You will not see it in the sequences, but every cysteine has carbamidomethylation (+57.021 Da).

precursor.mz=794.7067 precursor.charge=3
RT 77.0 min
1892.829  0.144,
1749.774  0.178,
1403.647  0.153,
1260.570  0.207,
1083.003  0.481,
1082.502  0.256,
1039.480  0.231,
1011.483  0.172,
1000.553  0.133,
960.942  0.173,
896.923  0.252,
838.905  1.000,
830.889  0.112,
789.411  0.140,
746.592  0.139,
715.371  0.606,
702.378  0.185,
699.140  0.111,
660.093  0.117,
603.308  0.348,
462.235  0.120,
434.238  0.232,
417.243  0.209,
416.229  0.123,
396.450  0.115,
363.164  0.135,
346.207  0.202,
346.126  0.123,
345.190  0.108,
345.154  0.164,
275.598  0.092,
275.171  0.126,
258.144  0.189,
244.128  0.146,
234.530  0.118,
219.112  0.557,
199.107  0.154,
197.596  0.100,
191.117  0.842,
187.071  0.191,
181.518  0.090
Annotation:
  275.171 y2
  346.207 y3
  417.243 y4
  603.308 y6
  702.378 y7
  789.411 y8
  838.905 y15^2
  960.942 y17^2
  1082.502 y20^2
  219.112 b2
  363.164 b4
  462.235 b5
  258.144 y2-NH3
  345.154 b4-H2O
  191.117 a2
  434.238 a5
  187.071 internal-GE
  244.128 internal-SGV
  1083.003 y20^2 iso1
Best candidate: AFSGVEDPMTRECLSVGEAAQK
Chance of being right: 0.90
Elemental formula: C99H160N28O36S2
Precursor error: -0.4 ppm
Intensity explained: 61%
Cleavages seen: 10 of 21
From protein: Envoplakin a (evpla, A0A671YGU6)
Measured neutral mass: 2381.098 Da
Residues the ladder does not order: A1-F2, S3-G4, E6-D7, P8-L14, G17-E18, Q21-K22

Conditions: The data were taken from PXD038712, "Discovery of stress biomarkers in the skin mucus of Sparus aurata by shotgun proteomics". Origin (species): Sparus aurata. Sample conditions: material: skin mucus; treatment: hypoxia. Digest: trypsin. Measurements were performed with Q Exactive as the instrument.